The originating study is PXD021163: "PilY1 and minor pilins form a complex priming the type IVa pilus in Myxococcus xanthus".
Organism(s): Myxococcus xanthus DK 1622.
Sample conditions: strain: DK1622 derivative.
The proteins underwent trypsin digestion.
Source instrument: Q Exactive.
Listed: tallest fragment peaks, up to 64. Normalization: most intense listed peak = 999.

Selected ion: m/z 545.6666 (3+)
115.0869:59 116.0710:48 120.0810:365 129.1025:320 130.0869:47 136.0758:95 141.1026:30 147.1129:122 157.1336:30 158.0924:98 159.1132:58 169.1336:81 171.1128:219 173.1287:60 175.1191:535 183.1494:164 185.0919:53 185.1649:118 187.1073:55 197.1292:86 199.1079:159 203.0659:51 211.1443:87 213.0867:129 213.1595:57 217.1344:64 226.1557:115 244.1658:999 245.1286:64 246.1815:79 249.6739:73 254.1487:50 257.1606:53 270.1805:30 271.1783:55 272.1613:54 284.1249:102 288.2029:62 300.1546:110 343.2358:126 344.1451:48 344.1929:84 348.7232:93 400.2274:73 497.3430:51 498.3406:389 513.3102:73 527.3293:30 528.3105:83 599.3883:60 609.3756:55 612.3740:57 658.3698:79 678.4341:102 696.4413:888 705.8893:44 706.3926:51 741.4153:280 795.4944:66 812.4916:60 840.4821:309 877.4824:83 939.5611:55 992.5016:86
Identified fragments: y1 (175.1191), y2 (288.2029), y4 (498.3406), y4++ (249.6739), y5 (599.3883), y6 (696.4413), y6++ (348.7232), b5 (497.3430), b6 (612.3740), b7 (741.4153), b8 (840.4821), b9 (939.5611), y1-NH3 (158.0924), y2-NH3 (271.1783), y6-H2O (678.4341), b3-H2O++ (141.1026), a8 (812.4916), internal LGV (270.1805), internal VDE (344.1451)
Assignment: KLGVVDEVVPTPILR
Confidence: 99%
Molecular formula: C75H131N19O21 | Mass error: +0.8 ppm | Share of listed intensity explained: 39% | Protein's organism: Myxococcus xanthus